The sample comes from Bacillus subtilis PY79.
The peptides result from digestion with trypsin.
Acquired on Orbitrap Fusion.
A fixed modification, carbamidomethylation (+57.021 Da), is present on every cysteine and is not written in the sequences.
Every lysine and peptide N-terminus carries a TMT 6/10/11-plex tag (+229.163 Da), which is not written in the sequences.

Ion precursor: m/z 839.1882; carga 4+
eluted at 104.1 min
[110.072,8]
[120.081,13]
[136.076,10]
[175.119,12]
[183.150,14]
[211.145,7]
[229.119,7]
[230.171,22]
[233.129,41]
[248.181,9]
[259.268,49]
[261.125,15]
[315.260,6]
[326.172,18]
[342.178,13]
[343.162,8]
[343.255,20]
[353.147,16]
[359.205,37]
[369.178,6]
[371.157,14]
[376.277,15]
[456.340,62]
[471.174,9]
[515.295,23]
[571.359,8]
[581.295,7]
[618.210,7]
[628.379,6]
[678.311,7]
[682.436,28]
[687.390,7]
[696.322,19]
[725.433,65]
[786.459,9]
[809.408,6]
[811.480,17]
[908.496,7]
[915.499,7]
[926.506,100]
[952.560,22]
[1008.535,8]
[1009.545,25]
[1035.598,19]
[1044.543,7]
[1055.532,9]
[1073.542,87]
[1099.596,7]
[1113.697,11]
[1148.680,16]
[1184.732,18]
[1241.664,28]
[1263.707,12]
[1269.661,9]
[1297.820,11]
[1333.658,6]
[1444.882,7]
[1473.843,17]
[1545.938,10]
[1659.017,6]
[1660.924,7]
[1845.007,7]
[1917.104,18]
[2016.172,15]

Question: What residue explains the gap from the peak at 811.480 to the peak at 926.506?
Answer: That is a gap of 115.026, so it matches aspartate (D) (residue mass 115.027).

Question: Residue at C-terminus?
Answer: R, arginine.

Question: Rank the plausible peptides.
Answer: ILPEEDM(ox)PYLPDGTPIDIM(ox)LNPLGVPSR - confident

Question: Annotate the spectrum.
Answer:
175.119  y1
359.205  y3
515.295  y5
628.379  y6
725.433  y7
952.560  y9
1099.596  y10
343.255  b1
456.340  b2
682.436  b4
811.480  b5
926.506  b6
1073.542  b7
1333.658  b9
342.178  y3-17
1035.598  y10-64
1148.680  y11-64
1263.707  y12-64
1473.843  y14-64
908.496  b6-18
1009.545  b7-64
1055.532  b7-18
1269.661  b9-64
315.260  a1
183.150  LP-28 internal
211.145  LP internal
229.119  ID internal
233.129  PY-28 internal
261.125  PY internal
326.172  LPD internal
371.157  PDGT internal
471.174  PEED internal
581.295  PDGTPI internal
618.210  PEEDM(ox) internal
136.076  immonium Y
230.171  tag ion

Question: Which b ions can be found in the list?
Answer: b1, b2, b4, b5, b6, b7 and b9.

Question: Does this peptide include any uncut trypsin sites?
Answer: Missed cleavages: none.

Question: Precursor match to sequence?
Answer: Theoretical m/z 839.1857; mass error +3.0 ppm.